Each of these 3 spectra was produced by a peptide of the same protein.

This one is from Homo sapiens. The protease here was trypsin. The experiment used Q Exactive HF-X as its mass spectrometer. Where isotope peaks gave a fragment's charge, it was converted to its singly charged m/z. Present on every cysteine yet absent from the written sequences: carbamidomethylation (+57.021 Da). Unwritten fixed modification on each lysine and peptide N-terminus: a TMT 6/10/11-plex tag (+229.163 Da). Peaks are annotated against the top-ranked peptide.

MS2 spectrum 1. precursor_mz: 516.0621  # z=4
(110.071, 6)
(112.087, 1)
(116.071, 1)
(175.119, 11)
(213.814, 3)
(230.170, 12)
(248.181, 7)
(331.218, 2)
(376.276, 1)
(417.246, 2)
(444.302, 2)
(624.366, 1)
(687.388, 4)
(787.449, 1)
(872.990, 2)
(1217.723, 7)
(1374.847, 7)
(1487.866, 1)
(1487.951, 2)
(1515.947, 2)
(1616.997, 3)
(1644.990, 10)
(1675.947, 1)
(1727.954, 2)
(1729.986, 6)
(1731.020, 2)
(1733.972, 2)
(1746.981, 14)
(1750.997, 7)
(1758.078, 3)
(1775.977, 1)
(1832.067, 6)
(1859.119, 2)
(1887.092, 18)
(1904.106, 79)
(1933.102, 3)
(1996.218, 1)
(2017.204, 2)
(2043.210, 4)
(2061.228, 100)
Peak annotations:
  175.119 y1
  417.246 y3
  1374.847 y7
  1731.020 y10
  331.218 b1
  444.302 b2
  687.388 b4
  1515.947 b7
  1644.990 b8
  1758.078 b9
  1487.951 a7
  1616.997 a8
  2061.228 p
  112.087 imm R-17
  230.170 whole tag
Candidates, best first: {"TIQDKNKEIER": 0.99}

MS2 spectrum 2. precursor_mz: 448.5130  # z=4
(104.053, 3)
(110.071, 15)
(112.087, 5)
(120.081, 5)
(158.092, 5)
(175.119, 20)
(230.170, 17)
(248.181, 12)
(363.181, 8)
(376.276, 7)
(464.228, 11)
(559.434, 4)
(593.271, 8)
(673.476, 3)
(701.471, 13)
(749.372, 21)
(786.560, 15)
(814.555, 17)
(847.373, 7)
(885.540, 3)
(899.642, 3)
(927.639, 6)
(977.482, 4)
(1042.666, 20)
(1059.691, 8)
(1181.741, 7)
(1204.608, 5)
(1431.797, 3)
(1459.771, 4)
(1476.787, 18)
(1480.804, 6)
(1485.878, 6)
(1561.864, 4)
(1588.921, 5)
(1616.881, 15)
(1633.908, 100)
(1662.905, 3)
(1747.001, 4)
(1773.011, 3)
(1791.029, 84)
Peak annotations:
  175.119 y1
  363.181 y3
  464.228 y4
  593.271 y5
  749.372 y6
  977.482 y8
  1204.608 y10
  701.471 b2
  814.555 b3
  927.639 b4
  1042.666 b5
  1485.878 b9
  158.092 y1-17
  847.373 y7-17
  1181.741 b6-17
  559.434 a1
  673.476 a2
  786.560 a3
  899.642 a4
  1791.029 p
  104.053 imm M
  112.087 imm R-17
  230.170 whole tag
Candidates, best first: {"KNLIDRETGMR": 0.99}

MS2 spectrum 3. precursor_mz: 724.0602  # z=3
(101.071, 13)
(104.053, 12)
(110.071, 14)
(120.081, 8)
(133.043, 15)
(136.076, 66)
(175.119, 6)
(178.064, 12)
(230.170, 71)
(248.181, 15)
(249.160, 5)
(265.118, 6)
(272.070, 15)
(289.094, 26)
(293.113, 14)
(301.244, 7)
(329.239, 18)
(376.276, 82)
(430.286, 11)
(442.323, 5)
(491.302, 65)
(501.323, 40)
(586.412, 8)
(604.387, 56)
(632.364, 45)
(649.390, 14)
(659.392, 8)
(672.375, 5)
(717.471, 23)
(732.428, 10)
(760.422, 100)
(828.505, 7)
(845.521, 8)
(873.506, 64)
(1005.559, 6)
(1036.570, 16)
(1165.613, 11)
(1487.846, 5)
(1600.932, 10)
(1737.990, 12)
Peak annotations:
  376.276 y1
  491.302 y2
  604.387 y3
  717.471 y4
  845.521 y5
  1005.559 y6
  329.239 b1
  430.286 b2
  501.323 b3
  632.364 b4
  760.422 b5
  873.506 b6
  1036.570 b7
  1165.613 b8
  828.505 y5-17
  301.244 a1
  732.428 a5
  265.118 YE-28 internal
  293.113 YE internal
  101.071 imm Q
  104.053 imm M
  133.043 imm C(cam)
  136.076 imm Y
  230.170 whole tag
Candidates, best first: {"VTAMQLYECQLIDK": 0.99}

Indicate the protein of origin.
Desmoplakin (DSP, P15924).